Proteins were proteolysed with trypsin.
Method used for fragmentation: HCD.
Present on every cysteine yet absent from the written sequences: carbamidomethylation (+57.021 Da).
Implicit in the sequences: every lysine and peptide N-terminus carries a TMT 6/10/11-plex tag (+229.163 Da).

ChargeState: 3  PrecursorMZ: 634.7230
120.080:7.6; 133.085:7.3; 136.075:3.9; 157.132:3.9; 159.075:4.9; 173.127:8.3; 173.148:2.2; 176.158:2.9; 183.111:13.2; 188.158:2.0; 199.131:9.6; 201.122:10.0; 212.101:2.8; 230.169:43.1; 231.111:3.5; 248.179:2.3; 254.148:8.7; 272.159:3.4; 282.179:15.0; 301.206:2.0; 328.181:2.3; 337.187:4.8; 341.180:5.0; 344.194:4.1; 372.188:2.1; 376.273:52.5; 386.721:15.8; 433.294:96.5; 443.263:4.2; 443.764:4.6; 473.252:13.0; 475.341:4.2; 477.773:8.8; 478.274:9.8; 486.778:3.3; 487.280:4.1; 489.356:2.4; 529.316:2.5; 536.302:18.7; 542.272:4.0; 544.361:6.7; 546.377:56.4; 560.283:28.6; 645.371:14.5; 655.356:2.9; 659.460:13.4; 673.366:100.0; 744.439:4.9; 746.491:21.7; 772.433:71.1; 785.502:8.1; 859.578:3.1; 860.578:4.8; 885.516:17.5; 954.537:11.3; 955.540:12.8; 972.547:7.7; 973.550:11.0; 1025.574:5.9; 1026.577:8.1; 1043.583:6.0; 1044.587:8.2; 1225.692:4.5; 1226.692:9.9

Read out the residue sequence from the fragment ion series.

A precursor at m/z 634.7230 with charge 3+ means a neutral mass of 1901.147 Da.

The y ladder begins at 19.018 (water plus a proton) and is read from the C-terminus:
y1 376.273: +357.255 = K(+229.16)
y2 433.294: +57.021 = G
y3 546.377: +113.083 = L/I
y4 659.460: +113.083 = L/I
y5 746.491: +87.031 = S
y6 859.578: +113.087 = L/I
Beyond the last y ion, up to the whole peptide (MH+): 1042.58 = a gap of unknown composition

The b ions, taken from the N-terminus, build up from a proton (1.007):
b1 301.206: +300.199 = A with the terminal +229.16
b3 473.252: +172.046 = a gap that could be D + G
b4 560.283: +87.031 = S
b5 673.366: +113.083 = L/I
b6 772.433: +99.067 = V
b7 885.516: +113.083 = L/I
b8 972.547: +87.031 = S
b9 1043.583: +71.036 = A

That gives A[gap 172.046]SLVLSALSLLGK; these steps do not settle the rest. Leu and Ile weigh the same, so both are written L.

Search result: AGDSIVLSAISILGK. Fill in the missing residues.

The gap of 172.046 is GD, calculated 172.048.
The whole peptide comes to 1901.160 Da, against 1901.147 measured.

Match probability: 99%
Peak annotations: 159.08 [int. SA], 173.13 [int. SI-28], 183.11 [int. SI-18], 201.12 [int. SI], 230.17 [cleaved tag], 254.15 [int. LSA-18], 272.16 [int. LSA], 301.21 [b1], 376.27 [y1], 433.29 [y2], 473.25 [b3], 542.27 [b4-18], 546.38 [y3], 560.28 [b4], 645.37 [a5], 655.36 [b5-18], 659.46 [y4], 673.37 [b5], 744.44 [a6], 746.49 [y5], 772.43 [b6], 859.58 [y6], 885.52 [b7], 954.54 [b8-18], 955.54 [b8-18 iso1], 972.55 [b8], 1025.57 [b9-18], 1043.58 [b9], 1225.69 [b11-18]